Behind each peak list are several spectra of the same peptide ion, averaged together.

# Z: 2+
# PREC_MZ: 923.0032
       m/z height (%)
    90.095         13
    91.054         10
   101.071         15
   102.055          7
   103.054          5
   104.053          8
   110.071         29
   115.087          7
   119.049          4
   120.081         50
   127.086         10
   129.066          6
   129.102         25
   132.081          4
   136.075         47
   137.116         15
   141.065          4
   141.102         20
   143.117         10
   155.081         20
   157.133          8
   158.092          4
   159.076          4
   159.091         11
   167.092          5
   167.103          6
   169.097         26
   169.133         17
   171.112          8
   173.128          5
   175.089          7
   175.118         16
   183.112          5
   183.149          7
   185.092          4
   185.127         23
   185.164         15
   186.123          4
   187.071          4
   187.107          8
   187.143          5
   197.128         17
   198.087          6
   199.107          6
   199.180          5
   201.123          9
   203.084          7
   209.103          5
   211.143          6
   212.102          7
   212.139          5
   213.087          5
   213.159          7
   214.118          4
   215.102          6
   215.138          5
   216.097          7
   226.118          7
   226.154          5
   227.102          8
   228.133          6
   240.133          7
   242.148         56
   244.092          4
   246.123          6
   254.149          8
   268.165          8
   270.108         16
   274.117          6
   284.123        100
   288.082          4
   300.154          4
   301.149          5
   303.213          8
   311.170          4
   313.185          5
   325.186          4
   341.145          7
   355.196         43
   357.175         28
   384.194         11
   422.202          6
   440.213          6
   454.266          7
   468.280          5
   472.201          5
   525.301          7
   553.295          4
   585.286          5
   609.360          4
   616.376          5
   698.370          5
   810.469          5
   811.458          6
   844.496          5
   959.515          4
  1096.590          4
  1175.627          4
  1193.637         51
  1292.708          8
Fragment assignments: 185.127 is y1+; 242.148 is y2+; 357.175 is y3+; 472.201 is y4+; 585.286 is y5+; 698.370 is y6+; 811.458 is y7+; 1096.590 is y10+; 1193.637 is y11+; 1292.708 is y12+; 171.112 is b2+; 268.165 is b3+; 553.295 is b6+; 1175.627 is y11-H2O+; 143.117 is a2+; 525.301 is a6+; 254.149 is internal-VPG; 270.108 is internal-PGD; 284.123 is internal-PAD; 288.082 is internal-DDG; 609.360 is internal-PGDILL
Assignment: GLPADVVPGDILLLDDGR[+10.0083]
Posterior probability: 0.99
PTMs: a heavy SILAC label on R18 | Chemical formula: C75[13C]6H135N17[15N]4O27 | Monoisotopic mass: 1843.9919 Da | Bonds covered: 12 of 17 | Source protein: Pyruvate kinase II (pykA, P21599) | Organism: Escherichia coli | Order not fixed by the main ion series: G1-L2, A4-V6, G9-I11

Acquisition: The sample was obtained from Escherichia coli. Fragmentation was carried out by HCD.